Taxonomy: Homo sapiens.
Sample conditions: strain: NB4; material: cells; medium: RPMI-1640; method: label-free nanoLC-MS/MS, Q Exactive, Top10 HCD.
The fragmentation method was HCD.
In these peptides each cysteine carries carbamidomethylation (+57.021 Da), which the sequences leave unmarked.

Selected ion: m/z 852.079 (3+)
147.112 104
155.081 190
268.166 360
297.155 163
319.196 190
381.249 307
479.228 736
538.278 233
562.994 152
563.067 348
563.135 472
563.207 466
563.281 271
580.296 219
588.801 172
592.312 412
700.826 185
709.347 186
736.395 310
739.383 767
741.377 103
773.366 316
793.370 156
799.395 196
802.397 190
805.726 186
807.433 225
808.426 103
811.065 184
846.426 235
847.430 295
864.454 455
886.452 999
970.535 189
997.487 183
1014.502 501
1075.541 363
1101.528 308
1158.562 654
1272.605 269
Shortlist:
1) GPGILSMANAGPNTNGSQFFICTAK selected as M+1	70%
2) GPGILSMANAGPN[+0.9840]TNGSQFFICTAK	15%
Identified fragments (top candidate):
886.452  y7+
739.383  y6+
479.228  y4+
1158.562  y10+
1014.502  y8+
592.312  y5+
268.166  int PGI
1101.528  y9+
381.249  int PGIL
1272.605  y11+
319.196  y3+
155.081  b2+
997.487  y8-NH3+
147.112  y1+